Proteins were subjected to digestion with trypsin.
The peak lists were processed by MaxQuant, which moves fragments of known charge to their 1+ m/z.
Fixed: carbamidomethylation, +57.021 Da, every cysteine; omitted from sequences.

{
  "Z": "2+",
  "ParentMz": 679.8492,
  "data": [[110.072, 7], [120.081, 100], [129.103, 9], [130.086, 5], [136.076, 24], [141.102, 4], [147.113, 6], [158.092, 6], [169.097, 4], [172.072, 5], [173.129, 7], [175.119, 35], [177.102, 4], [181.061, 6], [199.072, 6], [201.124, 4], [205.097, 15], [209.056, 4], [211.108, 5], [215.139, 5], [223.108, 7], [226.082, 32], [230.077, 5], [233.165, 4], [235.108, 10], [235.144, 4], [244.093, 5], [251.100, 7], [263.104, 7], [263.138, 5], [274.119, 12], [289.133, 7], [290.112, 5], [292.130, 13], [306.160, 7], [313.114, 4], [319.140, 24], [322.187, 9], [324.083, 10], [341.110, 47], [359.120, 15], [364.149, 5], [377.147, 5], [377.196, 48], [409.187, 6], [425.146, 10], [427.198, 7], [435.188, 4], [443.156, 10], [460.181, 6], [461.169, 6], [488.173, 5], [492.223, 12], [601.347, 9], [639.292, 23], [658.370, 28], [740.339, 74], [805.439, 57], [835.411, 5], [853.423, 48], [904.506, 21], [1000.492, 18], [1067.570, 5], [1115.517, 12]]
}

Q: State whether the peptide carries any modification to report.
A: No.

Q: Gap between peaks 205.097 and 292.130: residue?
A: The gap equals 87.033 and corresponds to serine (S), which has a residue mass of 87.032.

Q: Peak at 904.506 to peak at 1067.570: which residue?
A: Observed 163.064, residue mass 163.063, matched to tyrosine (Y).

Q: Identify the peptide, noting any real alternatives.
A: FGSYVFGPVVMR [very strong, 99%]

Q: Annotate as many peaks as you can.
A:
y1	175.119
y2	306.160
y5	601.347
y6	658.370
y7	805.439
y8	904.506
y9	1067.570
b2	205.097
b3	292.130
y1-NH3	158.092
y2-NH3	289.133
b3-H2O	274.119
b7-H2O	740.339
a2	177.102
SY-CO internal	223.108
YV-CO internal	235.144
SY internal	251.100
YV internal	263.138
immonium F	120.081
immonium Y	136.076

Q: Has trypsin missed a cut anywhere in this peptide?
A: Zero.

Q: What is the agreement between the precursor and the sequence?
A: m/z (calc) = 679.8499; error = -1.1 ppm.

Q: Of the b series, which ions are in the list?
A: b2 and b3.